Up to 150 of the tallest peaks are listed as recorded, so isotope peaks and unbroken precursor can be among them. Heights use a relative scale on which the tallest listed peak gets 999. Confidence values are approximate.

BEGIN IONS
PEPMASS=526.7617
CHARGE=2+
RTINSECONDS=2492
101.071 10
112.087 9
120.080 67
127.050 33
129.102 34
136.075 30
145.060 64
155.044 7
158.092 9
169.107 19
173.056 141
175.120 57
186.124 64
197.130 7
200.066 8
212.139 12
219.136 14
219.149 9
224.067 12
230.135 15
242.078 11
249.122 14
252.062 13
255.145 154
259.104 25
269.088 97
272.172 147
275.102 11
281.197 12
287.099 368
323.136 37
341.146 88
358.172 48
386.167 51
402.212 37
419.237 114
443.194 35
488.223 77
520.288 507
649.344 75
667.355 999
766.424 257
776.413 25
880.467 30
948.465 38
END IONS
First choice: DGNVFTFPR
Probability: 0.99
Theoretical neutral mass: 1051.5087 Da | Matched intensity: 84% | Bonds covered: 7 of 8
Fragment annotation: R-NH3 immonium at 112.087, F immonium at 120.080, a(2) at 145.060, b(2)-H2O at 155.044, y(1)-NH3 at 158.092, b(2) at 173.056, y(1) at 175.120, int FT at 249.122, y(2)-NH3 at 255.145, a(3) at 259.104, b(3)-H2O at 269.088, y(2) at 272.172, b(3) at 287.099, a(4) at 358.172, b(4) at 386.167, y(3)-NH3 at 402.212, y(3) at 419.237, y(4) at 520.288, y(5)-H2O at 649.344, y(5) at 667.355, y(6) at 766.424, y(7) at 880.467

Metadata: The proteins had been digested by trypsin.